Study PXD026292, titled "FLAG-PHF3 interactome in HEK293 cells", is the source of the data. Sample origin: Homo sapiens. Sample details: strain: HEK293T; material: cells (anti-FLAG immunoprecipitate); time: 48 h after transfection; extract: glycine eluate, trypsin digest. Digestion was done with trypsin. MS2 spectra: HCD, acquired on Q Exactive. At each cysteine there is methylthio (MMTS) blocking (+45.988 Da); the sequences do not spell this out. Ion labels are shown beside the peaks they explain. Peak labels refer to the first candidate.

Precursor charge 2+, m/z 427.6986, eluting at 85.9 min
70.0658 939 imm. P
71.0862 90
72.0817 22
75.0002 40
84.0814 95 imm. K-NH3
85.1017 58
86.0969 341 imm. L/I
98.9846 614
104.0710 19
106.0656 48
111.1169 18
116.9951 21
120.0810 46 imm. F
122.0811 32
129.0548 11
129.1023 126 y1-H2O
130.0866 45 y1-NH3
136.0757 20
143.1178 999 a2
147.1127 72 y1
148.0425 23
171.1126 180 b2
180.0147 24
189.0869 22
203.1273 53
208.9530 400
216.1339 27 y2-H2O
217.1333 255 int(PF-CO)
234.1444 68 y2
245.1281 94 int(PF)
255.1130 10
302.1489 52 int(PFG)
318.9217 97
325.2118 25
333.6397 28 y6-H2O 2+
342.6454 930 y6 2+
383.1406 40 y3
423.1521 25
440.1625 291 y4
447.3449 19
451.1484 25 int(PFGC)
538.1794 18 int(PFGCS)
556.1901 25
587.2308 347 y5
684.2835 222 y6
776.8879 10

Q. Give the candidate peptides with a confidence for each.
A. GLPFGCSK
Confidence in the match: firm

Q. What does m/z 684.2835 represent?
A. m/z 684.2835: y6, the last 6 residues (PFGCSK), charge 1+.

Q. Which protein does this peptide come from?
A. Heterogeneous nuclear ribonucleoprotein H (HNRNPH1, P31943), residues 117 to 124; number of other genes with the same peptide: 2.